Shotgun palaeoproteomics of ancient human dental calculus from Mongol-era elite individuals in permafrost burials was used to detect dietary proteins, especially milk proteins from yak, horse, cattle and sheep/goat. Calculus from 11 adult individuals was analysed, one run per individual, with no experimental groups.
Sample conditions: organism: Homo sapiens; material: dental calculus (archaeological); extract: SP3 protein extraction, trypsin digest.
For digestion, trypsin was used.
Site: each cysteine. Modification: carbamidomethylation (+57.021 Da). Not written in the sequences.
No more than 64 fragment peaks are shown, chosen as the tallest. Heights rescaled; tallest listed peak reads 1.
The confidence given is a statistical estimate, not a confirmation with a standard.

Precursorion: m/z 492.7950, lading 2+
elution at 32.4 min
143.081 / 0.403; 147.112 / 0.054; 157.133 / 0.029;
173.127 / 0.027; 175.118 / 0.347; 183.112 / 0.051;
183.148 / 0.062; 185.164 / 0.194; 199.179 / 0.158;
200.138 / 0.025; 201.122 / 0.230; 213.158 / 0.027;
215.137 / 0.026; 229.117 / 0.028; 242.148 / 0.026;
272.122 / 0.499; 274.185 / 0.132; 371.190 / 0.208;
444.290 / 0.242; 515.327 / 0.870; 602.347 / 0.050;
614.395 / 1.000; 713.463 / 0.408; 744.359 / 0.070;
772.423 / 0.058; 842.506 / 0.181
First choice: AAEVVAAVVR (prob. 99%)
Mods: none
Formula: C43H77N13O13
Monoisotopic mass: 983.5764 Da
Share of listed intensity explained: 85%
Residues the ladder does not order: A7-V8
Assigned peaks: 143.081 b2; 175.118 y1; 201.122 int EV-CO; 229.117 int EV; 242.148 int VAA; 272.122 b3; 274.185 y2; 371.190 b4; 444.290 y4; 515.327 y5; 614.395 y6; 713.463 y7; 842.506 y8